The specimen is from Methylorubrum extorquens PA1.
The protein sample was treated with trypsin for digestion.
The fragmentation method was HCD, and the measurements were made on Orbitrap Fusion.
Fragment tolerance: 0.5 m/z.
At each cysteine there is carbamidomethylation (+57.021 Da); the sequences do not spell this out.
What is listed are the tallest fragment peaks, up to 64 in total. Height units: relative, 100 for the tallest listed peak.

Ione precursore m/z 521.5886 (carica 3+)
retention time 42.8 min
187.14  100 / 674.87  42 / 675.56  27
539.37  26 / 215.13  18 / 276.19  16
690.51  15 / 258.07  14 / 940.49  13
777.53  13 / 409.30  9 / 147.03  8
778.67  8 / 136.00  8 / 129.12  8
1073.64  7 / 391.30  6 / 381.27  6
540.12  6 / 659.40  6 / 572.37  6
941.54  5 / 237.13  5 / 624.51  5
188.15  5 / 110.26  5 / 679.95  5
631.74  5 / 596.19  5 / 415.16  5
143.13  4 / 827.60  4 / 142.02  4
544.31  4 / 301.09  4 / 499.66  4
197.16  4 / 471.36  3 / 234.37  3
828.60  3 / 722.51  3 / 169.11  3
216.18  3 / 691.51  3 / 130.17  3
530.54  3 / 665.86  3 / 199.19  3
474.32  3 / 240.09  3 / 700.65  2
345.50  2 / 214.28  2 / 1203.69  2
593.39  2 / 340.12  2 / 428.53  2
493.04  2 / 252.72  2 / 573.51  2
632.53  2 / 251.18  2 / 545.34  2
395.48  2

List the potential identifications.
TLTGLHYSPAMDEK (confidence 0.99)

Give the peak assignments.
a2 (187.14) | y12^2 (674.87) | y9^2 (539.37) | b2 (215.13) | y2 (276.19) | y6 (690.51) | y2-H2O (258.07) | y8 (940.49) | y7 (777.53) | y7+i (778.67) | imm. Y (136.00) | y3 (391.30) | y8+i (941.54) | y11^2 (624.51) | imm. H (110.26) | b2-H2O (197.16) | y6+i (691.51) | y5 (593.39)

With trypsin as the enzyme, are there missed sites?
There are none.

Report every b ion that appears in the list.
b2.

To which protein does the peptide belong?
Aa3-type cytochrome c oxidase subunit IV (BK022_05950, A0A1S1P851), residues 6 to 19.